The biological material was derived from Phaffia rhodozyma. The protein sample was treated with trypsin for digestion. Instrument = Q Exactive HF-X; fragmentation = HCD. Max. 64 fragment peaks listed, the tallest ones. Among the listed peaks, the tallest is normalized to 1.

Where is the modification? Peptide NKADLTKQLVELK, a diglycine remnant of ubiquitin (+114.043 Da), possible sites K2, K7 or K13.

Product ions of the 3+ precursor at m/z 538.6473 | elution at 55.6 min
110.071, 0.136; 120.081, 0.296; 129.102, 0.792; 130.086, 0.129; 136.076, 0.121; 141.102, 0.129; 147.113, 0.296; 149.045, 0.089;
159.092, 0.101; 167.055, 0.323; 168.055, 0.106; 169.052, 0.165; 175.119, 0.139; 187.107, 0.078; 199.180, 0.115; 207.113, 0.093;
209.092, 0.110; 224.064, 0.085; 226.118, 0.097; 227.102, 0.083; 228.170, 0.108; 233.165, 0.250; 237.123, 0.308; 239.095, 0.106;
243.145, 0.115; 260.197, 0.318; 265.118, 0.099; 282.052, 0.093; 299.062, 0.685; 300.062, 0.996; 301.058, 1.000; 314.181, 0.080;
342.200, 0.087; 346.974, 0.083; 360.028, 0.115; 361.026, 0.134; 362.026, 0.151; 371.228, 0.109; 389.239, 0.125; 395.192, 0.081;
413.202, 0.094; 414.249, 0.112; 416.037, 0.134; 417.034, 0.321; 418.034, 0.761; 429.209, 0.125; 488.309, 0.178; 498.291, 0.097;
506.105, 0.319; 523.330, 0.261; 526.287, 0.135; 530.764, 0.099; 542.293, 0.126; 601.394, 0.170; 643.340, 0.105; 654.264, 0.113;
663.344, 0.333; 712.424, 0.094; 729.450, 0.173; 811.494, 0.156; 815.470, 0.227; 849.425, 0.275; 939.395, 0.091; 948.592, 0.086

ion(s): b2 at 243.145, b4 at 429.209 and b5 at 542.293 | fits: K7 | does not fit: K2. y1 at 147.113, y2 at 260.197 and y4 at 488.309 can be explained by K7 but not by K13. The modification is on K7: NKADLTK[GG]QLVELK.

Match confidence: very strong
Ion assignments: 147.113 = y1 | 260.197 = y2 | 389.239 = y3 | 488.309 = y4 | 601.394 = y5 | 729.450 = y6 | 243.145 = b2 | 314.181 = b3 | 429.209 = b4 | 542.293 = b5 | 643.340 = b6 | 129.102 = y1-H2O | 130.086 = y1-NH3 | 371.228 = y3-H2O | 712.424 = y6-NH3 | 226.118 = b2-NH3